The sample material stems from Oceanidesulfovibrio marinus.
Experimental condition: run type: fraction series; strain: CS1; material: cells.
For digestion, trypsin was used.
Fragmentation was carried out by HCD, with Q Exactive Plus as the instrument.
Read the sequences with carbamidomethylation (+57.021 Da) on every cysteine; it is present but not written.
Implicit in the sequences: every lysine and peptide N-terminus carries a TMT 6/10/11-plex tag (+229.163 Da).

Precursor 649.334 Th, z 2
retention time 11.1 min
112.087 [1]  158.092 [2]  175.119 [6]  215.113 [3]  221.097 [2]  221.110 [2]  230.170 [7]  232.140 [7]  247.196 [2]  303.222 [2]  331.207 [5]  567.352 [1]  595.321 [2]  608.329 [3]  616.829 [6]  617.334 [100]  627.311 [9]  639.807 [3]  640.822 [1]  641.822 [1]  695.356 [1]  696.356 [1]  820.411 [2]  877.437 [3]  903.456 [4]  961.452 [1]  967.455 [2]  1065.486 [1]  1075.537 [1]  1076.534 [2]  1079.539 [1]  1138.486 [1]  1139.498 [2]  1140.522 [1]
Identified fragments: 175.12 = y1 | 232.14 = y2 | 331.21 = y3 | 820.41 = y8 | 967.46 = b7 | 158.09 = y1-NH3 | 215.11 = y2-NH3 | 903.46 = b7-CH4SO | 303.22 = a1 | 617.33 = precursor-CH4SO²⁺ | 640.82 = precursor-NH3²⁺ | 112.09 = imm R-NH3 | 230.17 = tag ion
Interpretation: TM(+15.99)SATTEVGR
Reliability: 90%
Modifications: oxidation on M2 | Intensity explained: 74% | Cleavages seen: 4 of 9 | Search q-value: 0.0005